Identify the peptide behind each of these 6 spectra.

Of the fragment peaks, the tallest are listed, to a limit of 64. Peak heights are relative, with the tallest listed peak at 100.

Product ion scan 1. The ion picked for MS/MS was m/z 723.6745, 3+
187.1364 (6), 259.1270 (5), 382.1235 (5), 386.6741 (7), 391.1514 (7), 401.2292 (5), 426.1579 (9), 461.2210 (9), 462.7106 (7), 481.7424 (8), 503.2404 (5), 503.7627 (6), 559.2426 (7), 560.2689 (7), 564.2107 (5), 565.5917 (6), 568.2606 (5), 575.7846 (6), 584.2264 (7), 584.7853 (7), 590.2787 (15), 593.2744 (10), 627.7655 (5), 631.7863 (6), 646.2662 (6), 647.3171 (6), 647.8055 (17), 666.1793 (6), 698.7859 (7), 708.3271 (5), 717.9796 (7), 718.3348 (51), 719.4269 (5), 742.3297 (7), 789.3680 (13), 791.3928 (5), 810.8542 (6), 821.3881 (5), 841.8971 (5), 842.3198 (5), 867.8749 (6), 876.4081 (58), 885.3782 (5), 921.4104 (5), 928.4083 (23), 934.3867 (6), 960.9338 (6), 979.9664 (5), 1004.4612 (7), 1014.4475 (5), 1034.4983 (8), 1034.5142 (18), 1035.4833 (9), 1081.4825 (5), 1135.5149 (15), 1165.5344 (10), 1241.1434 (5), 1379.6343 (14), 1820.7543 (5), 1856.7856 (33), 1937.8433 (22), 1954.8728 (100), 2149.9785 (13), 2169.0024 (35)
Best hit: TLVSMHHDLMQSAQEGQEK
Match confidence: 0.99
Also possible: none close
Modified residues: none | Protein match: Coiled-coil domain-containing protein 42 (Ccdc42, Q5SV66) | Protein's organism: Mus musculus
Peak assignments:
590.28	y5
718.33	y6
789.37	y7
876.41	y8
1004.46	y9
1135.51	y10
568.26	y10^2
928.41	y16^2
1954.87	y17
1034.50	y18^2
921.41	b8
461.22	b8^2
1034.51	b9
1165.53	b10
647.32	b11^2
259.13	y2-NH3
386.67	y7-NH3^2
559.24	y10-H2O^2
742.33	y13-NH3^2
810.85	y14-NH3^2
1937.84	y17-NH3
2169.00	precursor
503.24	int HHDL

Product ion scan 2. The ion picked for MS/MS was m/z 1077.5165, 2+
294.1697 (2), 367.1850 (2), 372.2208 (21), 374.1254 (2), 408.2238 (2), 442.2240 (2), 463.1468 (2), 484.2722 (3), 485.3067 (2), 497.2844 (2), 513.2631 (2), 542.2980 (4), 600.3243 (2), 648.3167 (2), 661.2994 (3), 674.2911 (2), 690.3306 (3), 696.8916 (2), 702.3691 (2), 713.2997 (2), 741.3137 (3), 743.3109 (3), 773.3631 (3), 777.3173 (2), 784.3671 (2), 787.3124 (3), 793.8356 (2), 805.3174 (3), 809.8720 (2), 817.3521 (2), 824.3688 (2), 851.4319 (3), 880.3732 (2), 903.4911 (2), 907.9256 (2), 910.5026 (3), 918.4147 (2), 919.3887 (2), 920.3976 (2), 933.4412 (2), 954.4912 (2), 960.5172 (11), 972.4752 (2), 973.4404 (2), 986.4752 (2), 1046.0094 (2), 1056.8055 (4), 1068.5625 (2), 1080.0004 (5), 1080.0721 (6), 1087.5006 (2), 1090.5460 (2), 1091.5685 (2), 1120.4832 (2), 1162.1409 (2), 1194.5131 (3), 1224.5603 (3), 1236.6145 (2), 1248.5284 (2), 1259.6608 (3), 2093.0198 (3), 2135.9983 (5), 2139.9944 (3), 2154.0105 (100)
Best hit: VM(+15.99)AGDEWLFEGPGTYIPQK
Match confidence: 0.90
Also possible: none close
Modified residues: oxidation on M2 | Protein match: Major vault protein (Mvp, Q9EQK5) | Protein's organism: Mus musculus
Peak assignments:
372.22	y3
485.31	y4
903.49	y8
960.52	y9
1236.61	y11
805.32	b7
918.41	b8
1194.51	b10
741.31	b7-CH4SO
787.31	b7-H2O
777.32	a7
2154.01	precursor

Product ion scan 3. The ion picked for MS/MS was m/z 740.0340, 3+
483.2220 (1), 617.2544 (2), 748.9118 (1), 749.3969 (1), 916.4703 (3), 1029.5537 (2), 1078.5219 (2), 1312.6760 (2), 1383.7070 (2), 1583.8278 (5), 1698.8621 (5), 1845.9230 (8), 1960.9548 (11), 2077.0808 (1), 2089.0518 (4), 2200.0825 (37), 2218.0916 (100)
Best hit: EKDFDSLAQPSFFDRFIR
Match confidence: 0.90
Also possible: none close
Modified residues: none | Protein match: Collagen alpha-2(VI) chain (Col6a2, Q02788) | Protein's organism: Mus musculus
Peak assignments:
1312.68	y10
1383.71	y11
748.91	y12^2
1583.83	y13
1698.86	y14
1845.92	y15
1960.95	y16
2089.05	y17
617.25	b5-H2O
2218.09	precursor

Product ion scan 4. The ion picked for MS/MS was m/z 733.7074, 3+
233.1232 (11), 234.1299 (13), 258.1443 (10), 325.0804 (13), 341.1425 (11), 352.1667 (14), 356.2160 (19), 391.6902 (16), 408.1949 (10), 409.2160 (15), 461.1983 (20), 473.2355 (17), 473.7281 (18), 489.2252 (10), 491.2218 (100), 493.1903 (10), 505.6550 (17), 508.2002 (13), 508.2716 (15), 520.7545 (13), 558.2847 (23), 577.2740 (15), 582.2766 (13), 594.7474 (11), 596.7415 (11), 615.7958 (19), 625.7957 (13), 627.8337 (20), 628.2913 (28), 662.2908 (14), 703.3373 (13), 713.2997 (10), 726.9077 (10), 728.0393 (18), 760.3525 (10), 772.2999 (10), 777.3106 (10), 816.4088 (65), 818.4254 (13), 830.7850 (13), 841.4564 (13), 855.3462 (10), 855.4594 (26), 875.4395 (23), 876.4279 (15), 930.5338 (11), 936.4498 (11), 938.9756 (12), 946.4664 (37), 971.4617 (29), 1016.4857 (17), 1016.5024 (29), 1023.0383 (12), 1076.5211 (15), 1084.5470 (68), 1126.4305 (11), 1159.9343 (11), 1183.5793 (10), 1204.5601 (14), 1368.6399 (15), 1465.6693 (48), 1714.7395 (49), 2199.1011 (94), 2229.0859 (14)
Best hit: RQTETSLEAVLLETHPC(+57.02)SK
Match confidence: 0.90
Also possible: none close
Modified residues: carbamidomethylation on C17 | Protein match: Proteasome assembly chaperone 1 (Psmg1, Q9JK23) | Protein's organism: Mus musculus
Peak assignments:
491.22	y4
628.29	y5
971.46	y8
1084.55	y9
627.83	y11^2
703.34	b6
352.17	b6^2
816.41	b7
473.24	b8^2
1016.50	b9
558.28	b10^2
728.04	precursor-NH3^3
2199.10	precursor
356.22	int LLE

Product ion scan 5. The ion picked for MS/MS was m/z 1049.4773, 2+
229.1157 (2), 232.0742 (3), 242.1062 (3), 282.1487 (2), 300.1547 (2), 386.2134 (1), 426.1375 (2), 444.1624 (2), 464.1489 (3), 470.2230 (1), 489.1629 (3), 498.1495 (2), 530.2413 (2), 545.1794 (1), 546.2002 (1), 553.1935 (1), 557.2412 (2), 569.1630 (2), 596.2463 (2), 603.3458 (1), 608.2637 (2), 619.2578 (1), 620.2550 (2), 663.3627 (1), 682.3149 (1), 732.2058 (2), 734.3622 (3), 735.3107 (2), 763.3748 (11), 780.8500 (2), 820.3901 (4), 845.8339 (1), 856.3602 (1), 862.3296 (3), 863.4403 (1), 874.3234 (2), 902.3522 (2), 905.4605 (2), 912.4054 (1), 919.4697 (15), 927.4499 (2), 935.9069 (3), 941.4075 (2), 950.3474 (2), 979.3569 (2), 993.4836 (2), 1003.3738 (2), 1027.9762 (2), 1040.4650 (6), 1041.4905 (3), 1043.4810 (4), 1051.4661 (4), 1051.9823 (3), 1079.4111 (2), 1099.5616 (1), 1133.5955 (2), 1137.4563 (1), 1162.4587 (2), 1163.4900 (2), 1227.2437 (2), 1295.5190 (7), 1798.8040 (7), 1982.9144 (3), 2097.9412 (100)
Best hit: DLAC(+57.02)TSSDDTIGVC(+57.02)NDVKK
Match confidence: 0.90
Also possible: none close
Modified residues: carbamidomethylation on C4 and carbamidomethylation on C14 | Protein match: Beta-defensin 41 (Defb47, Q30KN1) | Protein's organism: Mus musculus
Peak assignments:
603.35	y5
763.37	y6
919.47	y8
1133.60	y10
1798.80	y16
1982.91	y18
229.12	b2
300.15	b3
282.15	b3-H2O
1040.47	precursor-H2O^2
2097.94	precursor

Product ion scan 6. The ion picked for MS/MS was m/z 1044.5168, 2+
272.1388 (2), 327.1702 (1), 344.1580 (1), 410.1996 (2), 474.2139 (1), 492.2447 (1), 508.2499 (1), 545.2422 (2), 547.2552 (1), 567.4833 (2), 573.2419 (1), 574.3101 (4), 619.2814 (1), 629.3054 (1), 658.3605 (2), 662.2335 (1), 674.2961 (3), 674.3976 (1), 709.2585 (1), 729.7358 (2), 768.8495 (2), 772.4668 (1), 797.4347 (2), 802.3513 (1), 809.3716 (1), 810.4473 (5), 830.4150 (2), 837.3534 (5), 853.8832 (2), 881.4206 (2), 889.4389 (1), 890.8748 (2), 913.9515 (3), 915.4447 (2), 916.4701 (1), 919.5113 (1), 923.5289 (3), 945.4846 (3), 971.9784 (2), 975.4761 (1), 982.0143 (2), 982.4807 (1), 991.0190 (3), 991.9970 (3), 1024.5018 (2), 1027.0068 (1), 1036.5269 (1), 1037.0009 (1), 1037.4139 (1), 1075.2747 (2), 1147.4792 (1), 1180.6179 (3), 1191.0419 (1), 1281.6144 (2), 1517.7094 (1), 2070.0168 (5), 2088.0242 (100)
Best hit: AEKSEEYAEQLHVQLADK
Match confidence: 0.90
Also possible: none close
Modified residues: none
Peak assignments:
574.31	y5
810.45	y7
923.53	y8
1180.62	y10
674.30	b6
837.35	b7
913.95	b16^2
1147.48	b10-H2O
2088.02	precursor

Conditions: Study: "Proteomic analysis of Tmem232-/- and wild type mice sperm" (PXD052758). The sample is from Mus musculus. The peptides come from proteins digested with trypsin. The experiment used timsTOF Pro as its mass spectrometer. These are deconvoluted peaks, so an ion of higher charge, the precursor included, can appear at its 1+ m/z.